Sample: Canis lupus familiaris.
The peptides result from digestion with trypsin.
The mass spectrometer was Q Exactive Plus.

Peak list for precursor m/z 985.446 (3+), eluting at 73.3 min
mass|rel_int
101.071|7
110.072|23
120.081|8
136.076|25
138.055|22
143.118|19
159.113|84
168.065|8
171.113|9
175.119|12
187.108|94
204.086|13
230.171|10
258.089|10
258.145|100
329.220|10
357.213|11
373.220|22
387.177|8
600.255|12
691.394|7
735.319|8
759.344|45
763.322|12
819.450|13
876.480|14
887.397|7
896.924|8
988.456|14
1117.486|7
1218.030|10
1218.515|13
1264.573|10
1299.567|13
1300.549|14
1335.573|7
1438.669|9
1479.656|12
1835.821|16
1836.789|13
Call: SVAVYGQYGGHPC[+57.0215]VGSAFETQPC[+57.0215]EPTR [almost certain]
Molecular formula: C127H188N36O42S2
Monoisotopic mass: 2953.3123 Da
Explained intensity: 77%
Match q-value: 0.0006
Measured neutral mass: 2953.316 Da
Order taken from the database: S1-V2, G6-H11, P12-V14, G15-A17, P22-E24, P25-T26
Matched peaks: Q immonium at 101.071, H immonium at 110.072, F immonium at 120.081, Y immonium at 136.076, internal VA-CO at 143.118, a2 at 159.113, internal VA at 171.113, y1 at 175.119, b2 at 187.108, internal PC[+57.0215] at 258.089, b3 at 258.145, a4 at 329.220, b4 at 357.213, y3 at 373.220, y6 at 759.344, y7 at 887.397, y8 at 988.456, y9 at 1117.486, y22^2 at 1218.030, b23-NH3^2 at 1218.515, y10 at 1264.573, y23^2 at 1299.567, y13 at 1479.656, y16 at 1835.821